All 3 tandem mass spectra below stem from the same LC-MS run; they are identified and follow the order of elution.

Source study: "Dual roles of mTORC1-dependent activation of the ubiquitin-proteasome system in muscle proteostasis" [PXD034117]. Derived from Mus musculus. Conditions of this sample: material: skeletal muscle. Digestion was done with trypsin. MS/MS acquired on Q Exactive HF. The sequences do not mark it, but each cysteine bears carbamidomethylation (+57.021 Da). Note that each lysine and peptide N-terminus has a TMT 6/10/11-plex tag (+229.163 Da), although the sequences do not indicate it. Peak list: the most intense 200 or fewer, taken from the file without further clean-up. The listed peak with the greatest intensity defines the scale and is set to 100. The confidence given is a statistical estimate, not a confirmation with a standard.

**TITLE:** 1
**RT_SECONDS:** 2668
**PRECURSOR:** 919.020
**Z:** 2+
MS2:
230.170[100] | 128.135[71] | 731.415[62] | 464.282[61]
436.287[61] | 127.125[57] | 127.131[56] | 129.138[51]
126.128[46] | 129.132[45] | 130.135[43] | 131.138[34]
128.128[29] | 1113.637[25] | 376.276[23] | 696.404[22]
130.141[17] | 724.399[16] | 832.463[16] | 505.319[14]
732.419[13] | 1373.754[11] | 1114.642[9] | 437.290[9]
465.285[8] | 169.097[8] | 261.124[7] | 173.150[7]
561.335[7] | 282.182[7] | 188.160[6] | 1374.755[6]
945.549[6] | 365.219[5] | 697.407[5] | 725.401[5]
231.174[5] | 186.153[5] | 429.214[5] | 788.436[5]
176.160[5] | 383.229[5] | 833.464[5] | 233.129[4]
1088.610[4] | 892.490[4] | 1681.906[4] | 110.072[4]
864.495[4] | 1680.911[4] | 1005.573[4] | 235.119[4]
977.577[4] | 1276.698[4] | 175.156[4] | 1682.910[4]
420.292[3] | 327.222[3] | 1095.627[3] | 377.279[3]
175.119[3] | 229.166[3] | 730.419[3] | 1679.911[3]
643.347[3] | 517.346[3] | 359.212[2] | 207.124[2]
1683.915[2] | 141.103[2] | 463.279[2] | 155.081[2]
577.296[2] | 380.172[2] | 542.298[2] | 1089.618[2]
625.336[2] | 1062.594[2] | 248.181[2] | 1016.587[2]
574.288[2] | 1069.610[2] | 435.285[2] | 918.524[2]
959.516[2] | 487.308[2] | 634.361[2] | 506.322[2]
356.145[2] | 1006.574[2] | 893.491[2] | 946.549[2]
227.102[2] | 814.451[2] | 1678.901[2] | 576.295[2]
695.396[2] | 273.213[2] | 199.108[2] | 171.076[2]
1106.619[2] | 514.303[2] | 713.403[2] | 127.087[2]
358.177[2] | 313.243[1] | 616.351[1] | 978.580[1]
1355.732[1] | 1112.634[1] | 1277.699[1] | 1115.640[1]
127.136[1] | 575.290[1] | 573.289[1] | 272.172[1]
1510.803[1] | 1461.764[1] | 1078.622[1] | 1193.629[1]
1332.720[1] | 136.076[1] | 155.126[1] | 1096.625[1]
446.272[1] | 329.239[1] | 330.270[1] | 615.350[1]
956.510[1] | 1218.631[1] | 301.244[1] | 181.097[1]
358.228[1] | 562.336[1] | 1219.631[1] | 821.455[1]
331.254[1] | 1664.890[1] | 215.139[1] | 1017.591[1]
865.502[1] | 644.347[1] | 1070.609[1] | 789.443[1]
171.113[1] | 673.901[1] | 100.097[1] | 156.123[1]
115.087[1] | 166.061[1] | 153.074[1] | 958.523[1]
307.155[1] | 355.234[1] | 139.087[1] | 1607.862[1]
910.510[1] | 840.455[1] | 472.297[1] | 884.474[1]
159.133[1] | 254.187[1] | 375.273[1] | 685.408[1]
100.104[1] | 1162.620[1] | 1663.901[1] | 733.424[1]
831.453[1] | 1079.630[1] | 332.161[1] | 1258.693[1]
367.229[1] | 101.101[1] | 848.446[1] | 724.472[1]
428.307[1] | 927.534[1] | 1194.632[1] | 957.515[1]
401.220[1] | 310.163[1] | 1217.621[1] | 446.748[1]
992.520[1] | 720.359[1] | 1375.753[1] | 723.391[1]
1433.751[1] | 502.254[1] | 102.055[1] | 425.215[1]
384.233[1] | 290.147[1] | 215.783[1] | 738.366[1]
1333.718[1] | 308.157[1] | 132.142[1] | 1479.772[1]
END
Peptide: PHPYPALTPEQ(deam)K
Confidence: 99%
Theoretical neutral mass: 1836.0187 Da
Share of listed intensity explained: 87%
From protein: Fructose-bisphosphate aldolase A (Aldoa, P05064)
Explained peaks: 230.170 is cleaved tag, 128.135 is reporter ion, 731.415 is y4, 464.282 is b2, 436.287 is a2, 127.125 is reporter ion, 127.131 is reporter ion, 129.138 is reporter ion, 126.128 is reporter ion, 129.132 is reporter ion, 130.135 is reporter ion, 131.138 is reporter ion, 128.128 is reporter ion, 1113.637 is y8, 376.276 is y1, 696.404 is a4, 130.141 is reporter ion, 724.399 is b4, 832.463 is y5, 505.319 is y2, 732.419 is y4 13C, 1373.754 is y10, 1114.642 is y8 13C, 437.290 is a2 13C, 465.285 is b2 13C, 169.097 is int. PA, 261.124 is int. PY, 561.335 is b3, 282.182 is int. PAL, 1374.755 is y10 13C, 945.549 is y6, 697.407 is a4 13C, 725.401 is b4 13C, 231.174 is cleaved tag 13C, 429.214 is int. PYPA, 383.229 is int. PALT, 833.464 is y5 13C, 233.129 is int. PY-CO, 1088.610 is b8-H2O, 892.490 is b6, 110.072 is imm(H), 864.495 is a6, 1005.573 is b7, 235.119 is int. HP, 977.577 is a7, 1276.698 is y9, 327.222 is b1, 1095.627 is y8-H2O, 377.279 is y1 13C, 643.347 is int. PYPALT, 207.124 is int. HP-CO, 141.103 is int. PA-CO, 542.298 is int. PYPAL, 1089.618 is b8-H2O 13C, 1016.587 is y7, 487.308 is y2-H2O, 634.361 is y3, 506.322 is y2 13C, 356.145 is int. PEQ(deam), 1006.574 is b7 13C, 893.491 is b6 13C, 946.549 is y6 13C, 227.102 is int. PE, 814.451 is y5-H2O, 199.108 is int. TP, 1106.619 is b8, 713.403 is y4-H2O, 358.177 is int. PYP, 616.351 is y3-H2O, 978.580 is a7 13C, 1355.732 is y10-H2O, 1277.699 is y9 13C, 1115.640 is y8 13C2, 127.136 is reporter ion, 1510.803 is y11, 1461.764 is b11, 1078.622 is a8, 1332.720 is b10, 136.076 is imm(Y), 1096.625 is y8-H2O 13C, 446.272 is b2-H2O, 181.097 is int. TP-H2O, 562.336 is b3 13C, 821.455 is b5, 215.139 is int. LT, 1017.591 is y7 13C, 865.502 is a6 13C, 644.347 is int. PYPALT 13C, 171.113 is int. TP-CO, 910.510 is precursor-NH3^2+, 733.424 is y4 13C2, 1079.630 is a8 13C, 332.161 is int. YPA, 1258.693 is y9-H2O, 927.534 is y6-H2O, 446.748 is b6^2+, 1375.753 is y10 13C2, 102.055 is imm(E), 384.233 is int. PALT 13C, 1333.718 is b10 13C, 132.142 is reporter ion 13C

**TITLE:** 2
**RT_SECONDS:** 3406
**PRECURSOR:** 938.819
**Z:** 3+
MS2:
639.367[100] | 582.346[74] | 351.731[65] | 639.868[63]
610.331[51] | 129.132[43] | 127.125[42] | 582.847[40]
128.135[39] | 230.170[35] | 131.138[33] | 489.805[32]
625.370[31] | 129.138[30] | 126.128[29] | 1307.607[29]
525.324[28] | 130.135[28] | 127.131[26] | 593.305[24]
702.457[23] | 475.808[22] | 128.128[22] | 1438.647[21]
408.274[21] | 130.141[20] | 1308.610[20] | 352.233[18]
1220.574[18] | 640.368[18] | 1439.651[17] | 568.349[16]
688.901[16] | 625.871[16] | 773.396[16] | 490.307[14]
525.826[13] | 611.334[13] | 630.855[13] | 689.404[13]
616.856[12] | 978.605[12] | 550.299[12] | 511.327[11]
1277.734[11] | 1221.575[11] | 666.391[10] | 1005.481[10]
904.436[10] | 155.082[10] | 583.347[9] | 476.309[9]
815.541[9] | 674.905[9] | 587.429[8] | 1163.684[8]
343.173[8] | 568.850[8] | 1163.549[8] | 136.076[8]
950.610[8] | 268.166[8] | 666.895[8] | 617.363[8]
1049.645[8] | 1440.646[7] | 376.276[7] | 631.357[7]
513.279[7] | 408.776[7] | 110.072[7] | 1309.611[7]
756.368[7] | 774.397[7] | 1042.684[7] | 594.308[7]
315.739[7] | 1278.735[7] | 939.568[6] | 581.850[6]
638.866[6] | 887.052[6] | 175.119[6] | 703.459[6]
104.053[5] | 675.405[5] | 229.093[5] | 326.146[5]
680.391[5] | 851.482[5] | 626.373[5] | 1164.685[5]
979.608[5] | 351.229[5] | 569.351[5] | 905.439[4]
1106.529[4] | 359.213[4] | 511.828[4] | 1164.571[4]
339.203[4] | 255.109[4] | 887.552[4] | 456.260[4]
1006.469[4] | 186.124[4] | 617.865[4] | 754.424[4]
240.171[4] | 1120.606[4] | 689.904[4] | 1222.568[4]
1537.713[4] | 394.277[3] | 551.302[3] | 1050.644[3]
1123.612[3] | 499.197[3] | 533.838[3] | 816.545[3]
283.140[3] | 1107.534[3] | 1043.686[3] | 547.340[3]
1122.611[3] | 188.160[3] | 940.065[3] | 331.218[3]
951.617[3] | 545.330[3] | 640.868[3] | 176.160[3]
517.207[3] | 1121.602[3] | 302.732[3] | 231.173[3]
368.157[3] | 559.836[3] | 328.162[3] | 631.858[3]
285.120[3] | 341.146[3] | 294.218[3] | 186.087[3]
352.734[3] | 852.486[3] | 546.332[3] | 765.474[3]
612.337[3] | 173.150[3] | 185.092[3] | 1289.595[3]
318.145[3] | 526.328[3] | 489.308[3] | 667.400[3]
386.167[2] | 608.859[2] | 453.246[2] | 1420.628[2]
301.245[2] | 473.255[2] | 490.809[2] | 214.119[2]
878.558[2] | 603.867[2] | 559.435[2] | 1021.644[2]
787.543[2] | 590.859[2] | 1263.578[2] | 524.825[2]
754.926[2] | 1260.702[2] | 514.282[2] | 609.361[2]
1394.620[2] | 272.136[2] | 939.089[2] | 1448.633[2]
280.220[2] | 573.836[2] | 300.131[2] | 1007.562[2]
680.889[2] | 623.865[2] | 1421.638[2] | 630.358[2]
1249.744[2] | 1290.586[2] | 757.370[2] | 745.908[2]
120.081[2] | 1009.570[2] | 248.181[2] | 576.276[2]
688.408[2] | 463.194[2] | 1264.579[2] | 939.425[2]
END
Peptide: KDLYANNVMSGGTTMYPGIAD(-h2o)R
Confidence: 90%
Theoretical neutral mass: 2813.4246 Da
Share of listed intensity explained: 78%
From protein: Actin, alpha skeletal muscle (Acta1, P68134)
Explained peaks: 639.367 is b7^2+, 582.346 is b6^2+, 351.731 is b2^2+, 639.868 is b7^2+ 13C, 610.331 is y6, 129.132 is reporter ion, 127.125 is reporter ion, 582.847 is b6^2+ 13C, 128.135 is reporter ion, 230.170 is cleaved tag, 131.138 is reporter ion, 489.805 is b4^2+, 129.138 is reporter ion, 126.128 is reporter ion, 1307.607 is y13, 525.324 is b5^2+, 130.135 is reporter ion, 127.131 is reporter ion, 593.305 is y6-NH3, 702.457 is b2, 128.128 is reporter ion, 1438.647 is y14, 408.274 is b3^2+, 130.141 is reporter ion, 1308.610 is y13 13C, 352.233 is b2^2+ 13C, 1220.574 is y12, 640.368 is b7^2+ 13C2, 1439.651 is y14 13C, 688.901 is b8^2+, 773.396 is y7, 490.307 is b4^2+ 13C, 525.826 is b5^2+ 13C, 611.334 is y6 13C, 630.855 is b7-NH3^2+, 689.404 is b8^2+ 13C, 978.605 is b4, 1277.734 is b7, 1221.575 is y12 13C, 1005.481 is y9, 904.436 is y8, 155.082 is int. PG, 583.347 is b6^2+ 13C2, 815.541 is b3, 587.429 is b1, 1163.684 is b6, 343.173 is y3, 1163.549 is y11, 136.076 is imm(Y), 950.610 is a4, 268.166 is int. PGI, 1049.645 is b5, 1440.646 is y14 13C2, 631.357 is b7-NH3^2+ 13C, 513.279 is y5, 408.776 is b3^2+ 13C, 1309.611 is y13 13C2, 756.368 is y7-NH3, 774.397 is y7 13C, 594.308 is y6-NH3 13C, 1278.735 is b7 13C, 175.119 is y1, 703.459 is b2 13C, 104.053 is imm(M), 229.093 is int. NN, 326.146 is y3-NH3, 680.391 is b8-NH3^2+, 1164.685 is b6 13C, 979.608 is b4 13C, 905.439 is y8 13C, 1106.529 is y10, 339.203 is int. PGIA, 255.109 is y2-NH3, 456.260 is y4, 186.124 is int. NV-CO, 754.424 is b9^2+, 689.904 is b8^2+ 13C2, 1222.568 is y12 13C2, 1537.713 is y15, 1050.644 is b5 13C, 816.545 is b3 13C, 1107.534 is y10 13C, 951.617 is a4 13C, 640.868 is b7^2+ 13C3, 231.173 is cleaved tag 13C, 328.162 is int. NNV, 631.858 is b7-NH3^2+ 13C2, 294.218 is b1^2+, 186.087 is int. AN, 352.734 is b2^2+ 13C2, 612.337 is y6 13C2, 1289.595 is y13-H2O, 318.145 is int. YPG, 526.328 is b5^2+ 13C2, 1420.628 is y14-H2O, 490.809 is b4^2+ 13C2, 214.119 is int. NV, 559.435 is a1, 1021.644 is a5, 787.543 is a3, 754.926 is b9^2+ 13C, 1260.702 is b7-NH3, 514.282 is y5 13C, 272.136 is y2, 573.836 is b6-NH3^2+, 300.131 is int. ANN, 680.889 is b8-NH3^2+ 13C, 1421.638 is y14-H2O 13C, 630.358 is b7-H2O^2+, 757.370 is y7-NH3 13C, 745.908 is b9-NH3^2+, 463.194 is int. YANN

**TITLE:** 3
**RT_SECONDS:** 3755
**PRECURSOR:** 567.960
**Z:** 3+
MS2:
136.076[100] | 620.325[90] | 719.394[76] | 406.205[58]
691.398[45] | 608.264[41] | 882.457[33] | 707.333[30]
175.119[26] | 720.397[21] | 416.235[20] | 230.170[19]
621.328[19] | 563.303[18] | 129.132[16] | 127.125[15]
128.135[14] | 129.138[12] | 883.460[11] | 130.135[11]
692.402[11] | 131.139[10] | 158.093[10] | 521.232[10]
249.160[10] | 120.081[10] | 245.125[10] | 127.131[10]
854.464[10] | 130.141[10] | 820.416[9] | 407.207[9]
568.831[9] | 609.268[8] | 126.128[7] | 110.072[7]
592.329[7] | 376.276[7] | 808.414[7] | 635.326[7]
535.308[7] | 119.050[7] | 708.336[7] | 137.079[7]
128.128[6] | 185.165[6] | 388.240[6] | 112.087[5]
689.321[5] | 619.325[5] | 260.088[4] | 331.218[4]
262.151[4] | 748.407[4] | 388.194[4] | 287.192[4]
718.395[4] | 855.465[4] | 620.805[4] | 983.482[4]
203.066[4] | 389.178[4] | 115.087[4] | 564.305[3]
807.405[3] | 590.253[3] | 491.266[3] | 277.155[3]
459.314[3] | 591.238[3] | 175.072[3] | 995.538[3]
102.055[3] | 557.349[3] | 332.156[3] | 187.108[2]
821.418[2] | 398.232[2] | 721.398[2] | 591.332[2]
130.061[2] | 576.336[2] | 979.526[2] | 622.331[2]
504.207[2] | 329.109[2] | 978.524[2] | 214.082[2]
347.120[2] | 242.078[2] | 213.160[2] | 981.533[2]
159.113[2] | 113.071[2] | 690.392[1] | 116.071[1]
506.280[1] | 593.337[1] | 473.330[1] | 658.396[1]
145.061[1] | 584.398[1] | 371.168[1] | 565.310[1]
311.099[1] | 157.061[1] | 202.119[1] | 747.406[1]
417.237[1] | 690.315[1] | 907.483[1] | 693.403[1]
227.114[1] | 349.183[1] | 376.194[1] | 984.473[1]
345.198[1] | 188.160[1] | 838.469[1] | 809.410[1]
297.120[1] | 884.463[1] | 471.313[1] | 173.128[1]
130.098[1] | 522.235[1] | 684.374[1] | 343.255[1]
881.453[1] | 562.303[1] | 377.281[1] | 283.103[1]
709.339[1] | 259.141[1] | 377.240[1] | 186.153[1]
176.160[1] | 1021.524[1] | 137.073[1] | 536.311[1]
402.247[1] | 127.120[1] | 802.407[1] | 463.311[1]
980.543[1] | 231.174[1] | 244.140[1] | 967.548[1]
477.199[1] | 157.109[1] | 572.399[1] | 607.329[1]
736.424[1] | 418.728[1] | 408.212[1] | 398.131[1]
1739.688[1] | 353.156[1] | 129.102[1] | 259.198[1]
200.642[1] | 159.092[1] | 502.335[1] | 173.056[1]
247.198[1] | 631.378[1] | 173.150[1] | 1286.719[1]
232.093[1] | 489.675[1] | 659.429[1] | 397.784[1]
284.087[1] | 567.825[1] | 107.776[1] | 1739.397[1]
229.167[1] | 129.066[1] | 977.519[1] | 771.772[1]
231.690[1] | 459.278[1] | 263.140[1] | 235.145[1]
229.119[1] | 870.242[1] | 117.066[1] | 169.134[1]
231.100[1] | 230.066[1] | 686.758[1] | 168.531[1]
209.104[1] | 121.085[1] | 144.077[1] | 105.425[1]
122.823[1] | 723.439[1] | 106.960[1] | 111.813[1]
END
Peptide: GEFGVYLVSDGSSR
Confidence: 99%
Theoretical neutral mass: 1700.8573 Da
Share of listed intensity explained: 85%
From protein: NADH dehydrogenase [ubiquinone] iron-sulfur protein 2, mitochondrial (Ndufs2, Q91WD5)
Explained peaks: 136.076 is imm(Y), 620.325 is b4, 719.394 is b5, 406.205 is y4, 691.398 is a5, 608.264 is y6, 882.457 is b6, 707.333 is y7, 175.119 is y1, 720.397 is b5 13C, 416.235 is b2, 230.170 is cleaved tag, 621.328 is b4 13C, 563.303 is b3, 129.132 is reporter ion, 127.125 is reporter ion, 128.135 is reporter ion, 129.138 is reporter ion, 883.460 is b6 13C, 130.135 is reporter ion, 692.402 is a5 13C, 131.139 is reporter ion, 158.093 is y1-NH3, 521.232 is y5, 249.160 is int. YL-CO, 120.081 is imm(F), 245.125 is y2-NH3, 127.131 is reporter ion, 854.464 is a6, 130.141 is reporter ion, 820.416 is y8, 407.207 is y4 13C, 609.268 is y6 13C, 126.128 is reporter ion, 592.329 is a4, 535.308 is a3, 708.336 is y7 13C, 137.079 is imm(Y) 13C, 128.128 is reporter ion, 185.165 is int. LV-CO, 388.240 is a2, 112.087 is imm(R-NH3), 689.321 is y7-H2O, 260.088 is int. SDG, 262.151 is y2, 388.194 is y4-H2O, 287.192 is b1, 855.465 is a6 13C, 983.482 is y9, 203.066 is int. SD, 389.178 is y4-NH3, 564.305 is b3 13C, 590.253 is y6-H2O, 277.155 is int. YL, 591.238 is y6-NH3, 175.072 is int. SS, 995.538 is b7, 102.055 is imm(E), 332.156 is y3-NH3, 187.108 is int. VS, 821.418 is y8 13C, 721.398 is b5 13C2, 622.331 is b4 13C2, 504.207 is y5-NH3, 214.082 is int. GSS-H2O, 347.120 is int. SDGS, 242.078 is int. SDG-H2O, 213.160 is int. LV, 159.113 is int. VS-CO, 593.337 is a4 13C, 145.061 is int. GS, 565.310 is b3 13C2, 157.061 is int. SS-H2O, 417.237 is b2 13C, 693.403 is a5 13C2, 349.183 is y3, 884.463 is b6 13C2, 522.235 is y5 13C, 709.339 is y7 13C2, 536.311 is a3 13C, 127.120 is reporter ion, 802.407 is y8-H2O, 231.174 is cleaved tag 13C, 244.140 is y2-H2O, 967.548 is a7, 157.109 is y1-H2O, 408.212 is y4 13C2, 259.198 is a1, 173.056 is int. DG, 232.093 is int. GSS, 263.140 is int. VY, 235.145 is int. VY-CO, 117.066 is int. GS-CO, 121.085 is imm(F) 13C